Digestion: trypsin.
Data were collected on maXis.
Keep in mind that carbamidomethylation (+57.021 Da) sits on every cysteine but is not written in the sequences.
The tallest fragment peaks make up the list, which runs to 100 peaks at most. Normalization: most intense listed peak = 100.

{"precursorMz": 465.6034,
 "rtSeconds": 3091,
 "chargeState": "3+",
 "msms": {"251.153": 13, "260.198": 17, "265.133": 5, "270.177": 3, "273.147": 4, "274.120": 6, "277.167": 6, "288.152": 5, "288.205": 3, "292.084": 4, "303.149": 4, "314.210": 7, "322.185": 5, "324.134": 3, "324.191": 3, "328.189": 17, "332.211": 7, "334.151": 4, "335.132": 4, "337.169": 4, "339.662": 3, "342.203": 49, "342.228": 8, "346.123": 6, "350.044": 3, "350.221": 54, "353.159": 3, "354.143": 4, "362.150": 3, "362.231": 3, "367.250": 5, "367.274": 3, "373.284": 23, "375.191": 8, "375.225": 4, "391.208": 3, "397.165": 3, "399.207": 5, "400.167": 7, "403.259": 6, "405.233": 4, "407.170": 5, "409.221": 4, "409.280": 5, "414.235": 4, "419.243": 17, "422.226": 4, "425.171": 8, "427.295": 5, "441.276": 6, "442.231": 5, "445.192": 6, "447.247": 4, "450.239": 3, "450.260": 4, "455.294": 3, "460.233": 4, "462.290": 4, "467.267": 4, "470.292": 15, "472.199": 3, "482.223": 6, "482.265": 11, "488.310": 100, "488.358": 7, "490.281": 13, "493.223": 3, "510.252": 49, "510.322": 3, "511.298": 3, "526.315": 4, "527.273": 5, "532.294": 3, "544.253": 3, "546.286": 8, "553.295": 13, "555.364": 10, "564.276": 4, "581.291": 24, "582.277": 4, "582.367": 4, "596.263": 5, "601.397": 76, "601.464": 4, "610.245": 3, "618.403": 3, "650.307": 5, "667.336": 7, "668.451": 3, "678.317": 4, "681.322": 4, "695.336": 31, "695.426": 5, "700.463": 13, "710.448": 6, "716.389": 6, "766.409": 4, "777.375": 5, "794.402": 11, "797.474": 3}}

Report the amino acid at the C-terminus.
Lysine, K.

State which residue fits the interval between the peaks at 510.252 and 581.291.
Observed difference: 71.039. Matching residue: alanine (A). Residue mass: 71.037.

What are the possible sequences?
LHVCANVLDLIK (99%)

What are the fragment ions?
251.15 = b2 | 260.20 = y2 | 328.19 = VLD internal | 332.21 = b3-H2O | 339.66 = b6-NH3 2+ | 342.20 = LDL internal | 350.22 = b3 | 373.28 = y3 | 397.17 = HVC internal | 441.28 = VLDL internal | 442.23 = NVLD internal | 445.19 = VCAN internal | 488.31 = y4 | 510.25 = b4 | 553.30 = a5 | 581.29 = b5 | 601.40 = y5 | 667.34 = a6 | 695.34 = b6 | 700.46 = y6 | 766.41 = a7 | 777.38 = b7-NH3 | 794.40 = b7 | 797.47 = y7-NH3

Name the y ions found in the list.
y2, y3, y4, y5 and y6.

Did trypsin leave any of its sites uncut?
No, none.

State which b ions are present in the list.
b2, b3, b4, b5, b6 and b7.

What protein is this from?
Predicted protein (LOC123411511, F2DS02), residues 155 to 166.